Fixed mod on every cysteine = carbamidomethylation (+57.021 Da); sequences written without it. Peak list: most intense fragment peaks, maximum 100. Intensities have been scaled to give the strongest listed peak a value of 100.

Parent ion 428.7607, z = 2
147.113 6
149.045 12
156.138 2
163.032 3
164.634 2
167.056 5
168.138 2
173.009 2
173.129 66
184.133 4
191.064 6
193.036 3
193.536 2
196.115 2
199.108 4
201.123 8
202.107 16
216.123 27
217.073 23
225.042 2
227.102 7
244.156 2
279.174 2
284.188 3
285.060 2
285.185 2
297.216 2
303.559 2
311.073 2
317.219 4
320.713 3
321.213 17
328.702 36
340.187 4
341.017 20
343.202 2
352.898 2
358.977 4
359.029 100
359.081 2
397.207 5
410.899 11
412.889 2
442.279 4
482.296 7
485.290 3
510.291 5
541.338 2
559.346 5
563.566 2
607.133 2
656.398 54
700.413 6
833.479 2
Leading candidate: SLPELGLK (0.80)
Measured neutral mass: 855.507 Da
Fragment annotation:
147.113 y1+
317.219 y3+
559.346 y5+
656.398 y6+
328.702 y6++
201.123 b2+
541.338 y5-H2O+
173.129 a2+
340.187 internal-LPE
397.207 internal-PELG
510.291 internal-PELGL

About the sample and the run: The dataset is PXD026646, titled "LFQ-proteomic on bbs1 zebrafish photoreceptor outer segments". In terms of species, the sample is from Danio rerio. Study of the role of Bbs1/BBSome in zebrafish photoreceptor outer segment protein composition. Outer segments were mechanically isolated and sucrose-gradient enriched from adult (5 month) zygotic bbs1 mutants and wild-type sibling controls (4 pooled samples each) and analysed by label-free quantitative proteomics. Protein cleavage by trypsin. Which instrument and fragmentation? Q Exactive HF and HCD.